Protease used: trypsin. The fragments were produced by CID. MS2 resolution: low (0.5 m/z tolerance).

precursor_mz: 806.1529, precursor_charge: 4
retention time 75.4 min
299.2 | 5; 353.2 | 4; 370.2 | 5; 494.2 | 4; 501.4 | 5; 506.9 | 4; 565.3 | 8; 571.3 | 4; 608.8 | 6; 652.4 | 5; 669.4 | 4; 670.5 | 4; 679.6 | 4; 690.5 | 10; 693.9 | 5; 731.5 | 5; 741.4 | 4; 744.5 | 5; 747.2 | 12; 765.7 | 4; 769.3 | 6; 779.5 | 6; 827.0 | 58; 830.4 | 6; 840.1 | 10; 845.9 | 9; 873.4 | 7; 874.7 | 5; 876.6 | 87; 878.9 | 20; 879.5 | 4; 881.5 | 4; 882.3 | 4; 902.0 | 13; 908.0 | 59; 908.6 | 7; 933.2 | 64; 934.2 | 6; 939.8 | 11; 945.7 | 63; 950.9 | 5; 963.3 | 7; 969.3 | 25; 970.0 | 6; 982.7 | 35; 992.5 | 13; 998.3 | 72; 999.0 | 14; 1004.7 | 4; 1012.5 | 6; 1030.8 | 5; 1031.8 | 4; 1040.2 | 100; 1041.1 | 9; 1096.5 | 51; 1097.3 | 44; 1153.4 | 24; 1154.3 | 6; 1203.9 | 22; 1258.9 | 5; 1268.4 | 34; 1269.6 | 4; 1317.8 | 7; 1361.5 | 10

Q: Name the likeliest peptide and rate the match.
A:
* NDSALSVETLLDVLVC[Carbamidomethyl]LYTEC[Carbamidomethyl]SHSALRR, probability 99%

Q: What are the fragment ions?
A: {"299.2": "b3-H2O", "501.4": "b5", "571.3": "b6-NH3", "608.8": "y10^2+", "669.4": "b7-H2O", "690.5": "y11^2+", "747.2": "y12^2+", "827.0": "y13^2+", "840.1": "y21-H2O^3+ or y21-NH3^3+", "845.9": "y21^3+", "876.6": "y14^2+", "878.9": "y22^3+", "902.0": "y23-H2O^3+", "908.0": "y23^3+", "933.2": "y15^2+", "945.7": "y24^3+", "969.3": "y25^3+ or y8-NH3", "982.7": "y16^2+", "998.3": "y26^3+", "1012.5": "b10-H2O", "1040.2": "y17^2+", "1096.5": "y18^2+", "1153.4": "y19^2+", "1203.9": "y20^2+", "1268.4": "y21^2+", "1317.8": "y22^2+", "1361.5": "y23^2+"}

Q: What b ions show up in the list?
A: b5.

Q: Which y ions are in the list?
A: y10, y11, y12, y13, y14, y15, y16, y17, y18, y19, y20, y21, y22, y23, y24 and y26.

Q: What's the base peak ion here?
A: m/z 1040.2 = y17^2+; the last 17 residues (DVLVCLYTECSHSALRR), charge 2+.

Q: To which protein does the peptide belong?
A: Serine/threonine-protein kinase MRCK beta (Cdc42bpb, Q7TT50, Mus musculus), residues 21 to 48.